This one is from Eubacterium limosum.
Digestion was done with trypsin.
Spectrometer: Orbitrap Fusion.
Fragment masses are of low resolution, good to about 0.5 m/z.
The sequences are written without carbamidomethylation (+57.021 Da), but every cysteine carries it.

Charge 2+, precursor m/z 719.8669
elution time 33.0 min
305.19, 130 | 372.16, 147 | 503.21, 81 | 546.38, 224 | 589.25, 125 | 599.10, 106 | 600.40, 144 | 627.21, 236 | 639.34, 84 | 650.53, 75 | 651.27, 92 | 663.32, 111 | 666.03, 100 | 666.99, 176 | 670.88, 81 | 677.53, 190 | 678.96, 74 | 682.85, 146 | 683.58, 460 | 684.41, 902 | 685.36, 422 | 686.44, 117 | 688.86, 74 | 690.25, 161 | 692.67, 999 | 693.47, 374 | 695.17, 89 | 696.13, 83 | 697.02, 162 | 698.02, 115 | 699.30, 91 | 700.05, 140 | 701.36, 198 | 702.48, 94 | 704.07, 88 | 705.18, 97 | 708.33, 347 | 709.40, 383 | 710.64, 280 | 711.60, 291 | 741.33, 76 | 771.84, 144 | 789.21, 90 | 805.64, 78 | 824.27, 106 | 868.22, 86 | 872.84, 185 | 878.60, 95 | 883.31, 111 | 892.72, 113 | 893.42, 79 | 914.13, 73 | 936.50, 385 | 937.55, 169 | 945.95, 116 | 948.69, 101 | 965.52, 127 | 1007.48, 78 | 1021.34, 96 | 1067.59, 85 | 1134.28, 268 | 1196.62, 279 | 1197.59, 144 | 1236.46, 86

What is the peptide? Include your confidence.
LEEMNLYGAITGK - 99%

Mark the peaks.
305.19 [y3]; 372.16 [b3]; 503.21 [b4]; 546.38 [y6]; 589.25 [a5]; 663.32 [y12^2]; 709.40 [y7]; 805.64 [y8-17]; 893.42 [b7]; 936.50 [y9]; 937.55 [y9 13C]; 1021.34 [b9]; 1067.59 [y10]; 1196.62 [y11]; 1197.59 [y11 13C]

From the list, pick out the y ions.
y3, y6, y7, y9, y10, y11 and y12.

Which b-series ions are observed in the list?
b3, b4, b7 and b9.

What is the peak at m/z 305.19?
m/z 305.19 is assigned as y3, that is, the last 3 residues (TGK), charge 1+.

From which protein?
1-(5-phosphoribosyl)-5-[(5-phosphoribosylamino)methylideneamino] imidazole-4-carboxamide isomerase (hisA, A0ABT5US75), residues 208 to 220.